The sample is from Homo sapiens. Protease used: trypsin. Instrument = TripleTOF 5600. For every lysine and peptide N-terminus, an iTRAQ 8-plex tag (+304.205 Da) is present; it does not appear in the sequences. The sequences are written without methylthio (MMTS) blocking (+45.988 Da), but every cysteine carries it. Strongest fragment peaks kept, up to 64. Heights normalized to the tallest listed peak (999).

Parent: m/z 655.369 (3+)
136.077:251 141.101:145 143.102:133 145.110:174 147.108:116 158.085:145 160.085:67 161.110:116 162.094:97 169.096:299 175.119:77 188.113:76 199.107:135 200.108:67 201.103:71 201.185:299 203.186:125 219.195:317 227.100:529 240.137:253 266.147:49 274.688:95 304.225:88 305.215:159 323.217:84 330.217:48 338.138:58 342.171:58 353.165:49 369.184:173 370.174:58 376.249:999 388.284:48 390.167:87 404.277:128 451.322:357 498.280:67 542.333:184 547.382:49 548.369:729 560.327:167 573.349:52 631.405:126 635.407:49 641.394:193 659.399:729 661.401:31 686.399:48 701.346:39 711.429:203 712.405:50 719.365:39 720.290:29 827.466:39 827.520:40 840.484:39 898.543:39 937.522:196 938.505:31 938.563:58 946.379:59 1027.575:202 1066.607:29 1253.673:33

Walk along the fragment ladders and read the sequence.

The neutral mass is 1963.085 Da for the 3+ precursor at m/z 655.369.

y ions read from the C-terminal end; the starting point is water plus a proton (19.018):
y1 451.322: +432.304 = K(+304.21)
y2 548.369: +97.047 = P
y3 711.429: +163.060 = Y
y4 840.484: +129.055 = E
y5 937.522: +97.038 = P
Remaining mass between the last y ion and MH+: 1026.57 = residues not identified by this step

b fragments, read from the N-terminus, starting with one proton (1.007):
b1 376.249: +375.242 = A with the terminal +304.21
b3 560.327: +184.078 = possibly P + S (order not shown)
b4 659.399: +99.072 = V
b(n) 898.543: +239.144 = residues not identified by this step
b(n) 1027.575: +129.032 = E
b(n) 1253.673: +226.098 = possibly E + P (order not shown)
Subtracting water and the last b ion from MH+: 692.41 = residues not identified by this step

Reading, N- to C-terminus: A[184.078]V[239.144]EPEYPK (unresolved stretches are given as masses).

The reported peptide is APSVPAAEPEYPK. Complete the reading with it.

PS accounts for the 184.078 gap (calc. 184.085).
PAA accounts for the 239.144 gap (calc. 239.127).
Total: 1963.088 Da calculated, 1963.085 Da from the precursor.

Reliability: very strong, 99%
Annotation: 376.249 b1+ | 548.369 y2+ | 659.399 b4+ | 227.100 EP internal | 451.322 y1+ | 169.096 PA internal | 136.077 Y immonium | 711.429 y3+ | 1027.575 b8+ | 937.522 y5+ | 641.394 b4-H2O+ | 542.333 b3-H2O+ | 560.327 b3+ | 305.215 tag ion | 141.101 PA-CO internal | 199.107 EP-CO internal | 631.405 a4+ | 274.688 y2++ | 390.167 PEY internal | 898.543 b7+ | 840.484 y4+ | 1253.673 b10+